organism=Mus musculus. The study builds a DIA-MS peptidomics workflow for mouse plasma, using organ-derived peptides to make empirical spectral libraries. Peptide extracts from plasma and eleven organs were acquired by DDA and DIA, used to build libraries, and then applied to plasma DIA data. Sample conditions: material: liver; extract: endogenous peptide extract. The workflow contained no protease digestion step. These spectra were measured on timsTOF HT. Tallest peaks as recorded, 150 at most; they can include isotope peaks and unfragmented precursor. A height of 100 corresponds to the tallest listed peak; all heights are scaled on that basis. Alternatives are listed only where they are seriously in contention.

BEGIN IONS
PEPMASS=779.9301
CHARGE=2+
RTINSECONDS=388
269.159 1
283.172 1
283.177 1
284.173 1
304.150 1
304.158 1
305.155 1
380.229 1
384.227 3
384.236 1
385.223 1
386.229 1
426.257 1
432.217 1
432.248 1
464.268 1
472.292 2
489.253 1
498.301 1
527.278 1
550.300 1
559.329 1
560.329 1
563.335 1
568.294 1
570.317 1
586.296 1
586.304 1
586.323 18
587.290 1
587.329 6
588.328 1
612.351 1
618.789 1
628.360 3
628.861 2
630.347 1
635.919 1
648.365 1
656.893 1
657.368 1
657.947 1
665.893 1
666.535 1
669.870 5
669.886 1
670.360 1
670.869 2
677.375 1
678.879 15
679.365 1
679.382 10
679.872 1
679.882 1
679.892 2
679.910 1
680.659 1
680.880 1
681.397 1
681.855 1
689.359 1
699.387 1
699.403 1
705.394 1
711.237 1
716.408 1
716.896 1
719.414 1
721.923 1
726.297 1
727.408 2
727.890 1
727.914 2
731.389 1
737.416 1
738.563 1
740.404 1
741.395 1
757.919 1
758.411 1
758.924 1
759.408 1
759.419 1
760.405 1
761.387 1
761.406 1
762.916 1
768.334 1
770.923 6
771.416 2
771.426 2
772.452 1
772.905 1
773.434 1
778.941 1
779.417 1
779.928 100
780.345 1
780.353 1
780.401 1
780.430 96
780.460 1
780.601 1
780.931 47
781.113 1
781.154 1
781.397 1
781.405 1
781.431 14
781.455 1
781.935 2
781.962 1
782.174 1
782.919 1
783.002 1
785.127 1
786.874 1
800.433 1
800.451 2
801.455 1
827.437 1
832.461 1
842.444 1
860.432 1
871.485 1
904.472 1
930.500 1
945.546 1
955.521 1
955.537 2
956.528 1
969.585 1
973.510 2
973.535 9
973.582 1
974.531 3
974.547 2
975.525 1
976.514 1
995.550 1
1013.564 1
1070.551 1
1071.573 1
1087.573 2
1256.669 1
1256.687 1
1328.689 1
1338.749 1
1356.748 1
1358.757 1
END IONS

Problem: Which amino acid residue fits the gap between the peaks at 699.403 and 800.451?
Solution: The spacing of 101.048 matches threonine (T), whose residue mass is 101.048.

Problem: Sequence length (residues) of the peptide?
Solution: 16 residues.

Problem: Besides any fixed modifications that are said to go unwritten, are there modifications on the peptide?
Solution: No modifications to list.

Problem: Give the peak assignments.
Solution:
* 304.15 = y3 +TPS
* 432.25 = y4 +K
* 586.32 = y6 +PG
* 699.40 = y7 +I
* 800.45 = y8 +T
* 871.49 = y9 +A
* 1087.57 = y11 +SE
* 472.29 = b5
* 559.33 = b6 +S
* 860.43 = b9 +EAT
* 973.54 = b10 +I
* 628.36 = b13++ +PGK
* 1356.75 = b14 +T
* 678.88 = b14++
* 727.41 = b15++ +P
* 681.40 = y7-H2O
* 1070.55 = y11-NH3
* 670.36 = b7-H2O
* 741.40 = b8-H2O
* 842.44 = b9-H2O
* 955.52 = b10-H2O
* 527.28 = b11-NH3++
* 1338.75 = b14-H2O
* 669.87 = b14-H2O++
* 832.46 = a9
* 945.55 = a10
* 770.92 = parent-H2O++
* 779.93 = parent++
* 283.18 = int(PGK)
* 384.23 = int(PGKT)
* 587.33 = y6 isotope
* 588.33 = y6 2nd isotope
* 628.86 = b13++ isotope
* 679.38 = b14++ isotope
* 679.88 = b14++ 2nd isotope
* 727.91 = b15++ isotope
* 771.43 = parent-H2O++ isotope
* 801.46 = y8 isotope
* 956.53 = b10-H2O isotope
* 974.53 = b10 isotope
* 974.55 = b10 isotope

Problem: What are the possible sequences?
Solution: GASKKSEATIPGKTPS (secure)

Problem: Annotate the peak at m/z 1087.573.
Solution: Identity of m/z 1087.573: y11 - the last 11 residues (SEATIPGKTPS), charge 1+.

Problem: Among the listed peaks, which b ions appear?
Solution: b5, b6, b9, b10, b13, b14 and b15.

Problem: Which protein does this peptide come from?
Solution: Leydig cell tumor 10 kDa protein homolog (D8Ertd738e, Q8R1F0), residues 79 to 94.